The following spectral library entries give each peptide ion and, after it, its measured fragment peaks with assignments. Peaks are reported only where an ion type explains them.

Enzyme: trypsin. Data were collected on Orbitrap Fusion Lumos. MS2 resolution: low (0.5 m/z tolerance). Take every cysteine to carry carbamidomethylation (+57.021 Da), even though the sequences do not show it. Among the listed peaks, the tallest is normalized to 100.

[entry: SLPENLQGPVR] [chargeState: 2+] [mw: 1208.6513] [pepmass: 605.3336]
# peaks
[173.1,91] a2
[175.1,26] y1
[201.1,14] b2
[371.2,9] y3
[428.3,54] y4
[505.3,92] y9^2
[539.3,12] y5-NH3
[556.3,39] y5
[669.4,17] y6
[783.5,87] y7
[784.4,35] y7+i
[912.4,50] y8
[1009.6,100] y9
[1010.5,44] y9+i
Match confidence: 99%

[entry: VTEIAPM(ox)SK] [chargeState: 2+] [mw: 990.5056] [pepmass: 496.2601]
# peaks
[173.1,57] a2
[183.1,38] b2-H2O
[201.1,37] b2
[234.1,7] y2
[312.2,30] b3-H2O
[330.2,8] b3
[381.2,8] y3
[460.2,7] y4-H2O
[478.2,100] y4
[479.2,19] y4+i
[531.3,6] y5-H2O
[549.3,58] y5
[550.2,14] y5+i
[662.4,42] y6
[663.3,15] y6+i
[773.4,8] y7-H2O
[791.4,33] y7
[792.3,13] y7+i
[892.5,17] y8
[893.4,7] y8+i
Match confidence: 99%